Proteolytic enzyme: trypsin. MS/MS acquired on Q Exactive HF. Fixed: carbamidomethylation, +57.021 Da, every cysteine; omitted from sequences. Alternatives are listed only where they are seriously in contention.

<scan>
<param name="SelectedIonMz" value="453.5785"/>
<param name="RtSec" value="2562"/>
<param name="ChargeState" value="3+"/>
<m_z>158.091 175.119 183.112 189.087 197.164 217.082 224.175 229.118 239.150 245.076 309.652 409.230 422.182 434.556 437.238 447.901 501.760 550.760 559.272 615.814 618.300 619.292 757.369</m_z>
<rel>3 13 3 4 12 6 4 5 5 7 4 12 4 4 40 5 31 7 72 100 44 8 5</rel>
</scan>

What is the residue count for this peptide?
11 amino acid residues.

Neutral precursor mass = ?
Multiplying (m/z − 1.00728) by 3 gives a neutral mass of 1357.714 Da.

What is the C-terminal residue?
R (arginine).

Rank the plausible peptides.
KLDEVRPVSCR [near certain]

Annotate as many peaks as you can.
175.119,y1
422.182,y3
618.300,y5
309.652,y5^2
437.238,y7^2
501.760,y8^2
559.272,y9^2
615.814,y10^2
158.091,y1-NH3
757.369,y6-NH3
550.760,y9-NH3^2
224.175,b2-H2O
447.901,precursor-NH3^3
217.082,internal DE-CO
229.118,internal LD
245.076,internal DE

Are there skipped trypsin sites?
Missed cleavage count: 1; located after K1.

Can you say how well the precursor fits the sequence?
Against the calculated m/z of 453.5785, the error is 0.0 ppm.

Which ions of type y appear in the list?
y1, y3, y5, y7, y8, y9 and y10.